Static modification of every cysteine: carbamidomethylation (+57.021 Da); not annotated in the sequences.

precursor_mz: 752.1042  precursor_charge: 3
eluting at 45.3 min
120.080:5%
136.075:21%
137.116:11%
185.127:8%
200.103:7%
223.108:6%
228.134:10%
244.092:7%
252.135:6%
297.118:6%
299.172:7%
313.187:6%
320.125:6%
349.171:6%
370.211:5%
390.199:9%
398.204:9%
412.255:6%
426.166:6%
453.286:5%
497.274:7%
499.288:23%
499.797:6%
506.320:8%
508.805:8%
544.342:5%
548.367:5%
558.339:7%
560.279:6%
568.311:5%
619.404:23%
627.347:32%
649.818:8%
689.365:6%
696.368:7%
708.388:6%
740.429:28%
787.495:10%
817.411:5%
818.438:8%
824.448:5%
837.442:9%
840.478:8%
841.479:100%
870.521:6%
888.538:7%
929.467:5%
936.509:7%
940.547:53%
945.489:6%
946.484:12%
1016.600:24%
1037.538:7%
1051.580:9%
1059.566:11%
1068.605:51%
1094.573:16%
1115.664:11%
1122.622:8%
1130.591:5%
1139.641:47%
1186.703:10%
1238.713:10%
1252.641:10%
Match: LK(+8)AGVAAPATQVAQVTLQSVQR(+10) 0.99
Modified residues: a heavy SILAC label on K2 and a heavy SILAC label on R22
Precursor error: -0.7 ppm
Matched intensity: 67%
Precursor neutral mass: 2253.291 Da
Fragment annotation: y1+ at 185.127, y2+ at 313.187, y3+ at 412.255, y4+ at 499.288, y5+ at 627.347, y6+ at 740.429, y7+ at 841.479, y8+ at 940.547, y9+ at 1068.605, y10+ at 1139.641, y11+ at 1238.713, b6+ at 548.367, b7+ at 619.404, b9+ at 787.495, b10+ at 888.538, b11+ at 1016.600, b11++ at 508.805, b12+ at 1115.664, b12++ at 558.339, b13+ at 1186.703, y7-NH3+ at 824.448, y9-NH3+ at 1051.580, y10-NH3+ at 1122.622, b11-H2O++ at 499.797, internal AQ at 200.103, internal QV at 228.134, internal QVA at 299.172, internal PATQ at 398.204, internal PATQV at 497.274, internal PATQVA at 568.311

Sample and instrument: The sample was prepared from Homo sapiens. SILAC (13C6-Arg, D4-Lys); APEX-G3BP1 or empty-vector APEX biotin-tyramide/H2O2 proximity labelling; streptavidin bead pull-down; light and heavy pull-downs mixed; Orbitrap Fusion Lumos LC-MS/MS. Recorded for this sample: strain: PC-3; material: cells; extract: streptavidin pull-down of APEX-biotinylated proteins; silac mix: light empty-vector APEX control and heavy APEX-G3BP1. Proteolytic enzyme: trypsin. Spectra were recorded on Orbitrap Fusion Lumos using HCD fragmentation.